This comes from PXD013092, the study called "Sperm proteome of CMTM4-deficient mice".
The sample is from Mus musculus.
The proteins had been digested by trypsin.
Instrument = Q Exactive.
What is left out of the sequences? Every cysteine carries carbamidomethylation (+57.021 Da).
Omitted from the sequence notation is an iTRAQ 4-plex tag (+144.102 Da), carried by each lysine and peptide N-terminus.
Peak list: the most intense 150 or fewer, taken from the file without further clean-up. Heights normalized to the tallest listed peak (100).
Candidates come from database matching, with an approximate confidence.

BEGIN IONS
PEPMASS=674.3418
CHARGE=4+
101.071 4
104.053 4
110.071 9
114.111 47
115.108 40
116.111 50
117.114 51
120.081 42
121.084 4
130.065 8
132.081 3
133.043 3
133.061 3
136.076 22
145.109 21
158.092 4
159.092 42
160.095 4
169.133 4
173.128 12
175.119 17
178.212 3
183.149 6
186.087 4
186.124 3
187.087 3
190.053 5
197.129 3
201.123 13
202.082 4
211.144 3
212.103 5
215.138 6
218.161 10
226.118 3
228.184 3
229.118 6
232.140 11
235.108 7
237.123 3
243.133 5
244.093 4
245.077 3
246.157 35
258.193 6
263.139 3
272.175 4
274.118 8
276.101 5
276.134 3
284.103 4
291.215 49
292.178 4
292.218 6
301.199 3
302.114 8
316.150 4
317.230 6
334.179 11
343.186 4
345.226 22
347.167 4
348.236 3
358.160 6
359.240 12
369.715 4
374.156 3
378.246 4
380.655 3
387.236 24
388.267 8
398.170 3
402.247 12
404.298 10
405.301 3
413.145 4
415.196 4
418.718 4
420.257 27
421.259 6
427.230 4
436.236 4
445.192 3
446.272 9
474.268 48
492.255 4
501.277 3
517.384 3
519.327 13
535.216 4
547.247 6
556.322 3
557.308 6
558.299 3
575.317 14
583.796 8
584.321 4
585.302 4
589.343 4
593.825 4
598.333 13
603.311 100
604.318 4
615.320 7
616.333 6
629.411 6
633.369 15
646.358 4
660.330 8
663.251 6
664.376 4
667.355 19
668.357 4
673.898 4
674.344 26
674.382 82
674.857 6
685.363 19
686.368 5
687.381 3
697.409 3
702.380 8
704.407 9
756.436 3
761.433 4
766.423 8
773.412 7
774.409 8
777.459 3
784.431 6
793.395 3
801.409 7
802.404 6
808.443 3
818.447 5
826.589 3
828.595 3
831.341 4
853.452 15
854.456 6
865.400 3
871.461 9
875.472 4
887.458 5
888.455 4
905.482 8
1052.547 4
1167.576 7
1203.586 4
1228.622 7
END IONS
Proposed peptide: IEPNSVSLEDWLDFSNANVEK, 99%
Modified residues: only the fixed ones
Molecular formula: C114[13C]6H184N28[15N]2O40
Precursor error: -1.7 ppm
Cleavages seen: 16 of 20
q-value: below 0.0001
Protein match: Tektin-1 (Tekt1, Q9DAJ2)
Protein positions: 207-227
Species: Mus musculus
Measured neutral mass: 2693.338 Da
Order not fixed by the main ion series: P3-N4, L8-D10, W11-L12
Identified fragments: 291.215 y1; 420.257 y2; 519.327 y3; 633.369 y4; 704.407 y5; 818.447 y6; 905.482 y7; 1052.547 y8; 1167.576 y9; 258.193 b1; 387.236 b2; 598.333 b4; 685.363 b5; 784.431 b6; 871.461 b7; 1228.622 b10; 402.247 y2-H2O; 687.381 y5-NH3; 667.355 b5-H2O; 766.423 b6-H2O; 853.452 b7-H2O; 359.240 a2; 756.436 a6; 674.344 prec^4; 358.160 int. LED; 415.196 int. DWL; 445.192 int. SLED; 120.081 imm. F; 159.092 imm. W; 145.109 intact tag; 114.111 reporter; 115.108 reporter; 116.111 reporter; 117.114 reporter; 121.084 imm. F isotope; 160.095 imm. W isotope; 292.218 y1 isotope; 421.259 y2 isotope; 668.357 b5-H2O isotope; 686.368 b5 isotope; 854.456 b7-H2O isotope